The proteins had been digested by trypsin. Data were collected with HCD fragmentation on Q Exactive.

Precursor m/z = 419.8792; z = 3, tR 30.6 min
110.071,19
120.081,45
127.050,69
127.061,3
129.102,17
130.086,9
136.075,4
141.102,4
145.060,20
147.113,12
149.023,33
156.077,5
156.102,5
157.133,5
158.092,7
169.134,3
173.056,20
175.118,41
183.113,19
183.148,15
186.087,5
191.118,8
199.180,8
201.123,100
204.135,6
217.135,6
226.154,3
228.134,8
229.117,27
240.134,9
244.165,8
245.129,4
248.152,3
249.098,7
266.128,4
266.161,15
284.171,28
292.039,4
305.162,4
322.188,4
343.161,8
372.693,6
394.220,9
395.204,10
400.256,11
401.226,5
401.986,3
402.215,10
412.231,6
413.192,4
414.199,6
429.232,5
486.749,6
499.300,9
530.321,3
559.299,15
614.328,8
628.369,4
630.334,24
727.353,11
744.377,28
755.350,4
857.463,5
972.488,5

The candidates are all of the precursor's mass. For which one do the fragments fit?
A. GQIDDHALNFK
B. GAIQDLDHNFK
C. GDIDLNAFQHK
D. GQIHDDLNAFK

The answer is GDIDLNAFQHK, option C.

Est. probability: 95%
Peaks accounted for:
110.071: immonium H
120.081: immonium F
129.102: y1-H2O
130.086: y1-NH3
145.060: a2
147.113: y1
173.056: b2
266.161: y2-H2O
284.171: y2
343.161: int. DLN
372.693: y6++
394.220: y3-H2O
395.204: y3-NH3
412.231: y3
413.192: int. FQH
414.199: prec-NH3+++
429.232: y7++
486.749: y8++
559.299: y4
630.334: y5
727.353: y6-NH3
744.377: y6
857.463: y7
972.488: y8